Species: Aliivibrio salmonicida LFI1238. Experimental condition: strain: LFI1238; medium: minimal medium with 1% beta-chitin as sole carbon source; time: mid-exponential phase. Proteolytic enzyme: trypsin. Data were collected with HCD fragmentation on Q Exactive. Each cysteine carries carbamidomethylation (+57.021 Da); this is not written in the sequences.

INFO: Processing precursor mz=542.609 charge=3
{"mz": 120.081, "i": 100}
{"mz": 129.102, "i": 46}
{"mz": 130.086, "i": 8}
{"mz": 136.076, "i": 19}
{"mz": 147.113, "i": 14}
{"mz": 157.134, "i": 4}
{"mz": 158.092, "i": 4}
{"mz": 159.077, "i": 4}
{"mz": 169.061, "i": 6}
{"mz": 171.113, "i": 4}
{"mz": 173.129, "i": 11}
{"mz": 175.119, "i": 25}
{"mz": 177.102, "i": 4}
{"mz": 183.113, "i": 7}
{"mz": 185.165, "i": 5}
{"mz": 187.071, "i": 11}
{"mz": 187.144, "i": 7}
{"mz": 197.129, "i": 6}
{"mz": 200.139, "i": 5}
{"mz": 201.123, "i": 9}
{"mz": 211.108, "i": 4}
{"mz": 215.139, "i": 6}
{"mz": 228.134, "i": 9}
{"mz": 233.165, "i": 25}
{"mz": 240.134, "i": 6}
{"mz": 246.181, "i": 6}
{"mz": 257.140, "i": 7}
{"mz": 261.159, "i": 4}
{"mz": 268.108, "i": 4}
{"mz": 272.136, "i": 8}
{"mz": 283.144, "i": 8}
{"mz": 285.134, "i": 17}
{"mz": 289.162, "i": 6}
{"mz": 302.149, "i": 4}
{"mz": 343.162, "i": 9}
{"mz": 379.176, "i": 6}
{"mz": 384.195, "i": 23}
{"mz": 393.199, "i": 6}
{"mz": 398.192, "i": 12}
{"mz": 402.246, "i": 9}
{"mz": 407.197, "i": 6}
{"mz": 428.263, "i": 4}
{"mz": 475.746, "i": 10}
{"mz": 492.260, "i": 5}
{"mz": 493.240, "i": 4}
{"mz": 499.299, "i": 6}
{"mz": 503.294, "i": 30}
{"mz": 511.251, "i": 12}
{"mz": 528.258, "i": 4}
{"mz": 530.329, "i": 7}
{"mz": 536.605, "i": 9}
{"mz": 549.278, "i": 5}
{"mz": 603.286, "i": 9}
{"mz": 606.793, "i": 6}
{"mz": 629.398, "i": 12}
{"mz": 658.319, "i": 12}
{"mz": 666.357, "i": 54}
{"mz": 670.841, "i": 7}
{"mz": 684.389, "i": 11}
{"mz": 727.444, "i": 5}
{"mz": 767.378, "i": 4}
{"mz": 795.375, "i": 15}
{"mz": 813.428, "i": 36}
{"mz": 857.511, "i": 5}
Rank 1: EGVKDFHFYTLNR
Match probability: 99%
Modifications: none
Elemental formula: C75H108N20O21
Monoisotopic mass: 1624.7998 Da
Matched intensity: 62%
Source protein: Methylenetetrahydrofolate reductase (metF, B6EMP2)
Position in protein: 267-279
Species: Aliivibrio salmonicida
Residues the ladder does not order: E1-G2
Peak assignments: 120.081 (imm. F), 666.357 (y5), 813.428 (y6), 503.294 (y4), 175.119 (y1), 136.076 (imm. Y), 285.134 (int FH), 795.375 (b7-H2O), 658.319 (b6-H2O), 511.251 (b5-H2O), 398.192 (b7-H2O++), 187.071 (b2), 475.746 (y7++), 228.134 (int LN), 402.246 (y3), 536.605 (precursor-H2O+++), 272.136 (y2-NH3), 670.841 (y10++), 257.140 (int FH-CO), 187.144 (int TL-CO), 169.061 (b2-H2O), 289.162 (y2), 197.129 (int TL-H2O), 407.197 (b7++), 215.139 (int TL), 606.793 (y9++), 200.139 (int LN-CO), 549.278 (y8++), 158.092 (y1-NH3), 528.258 (int KDFH), 159.077 (a2)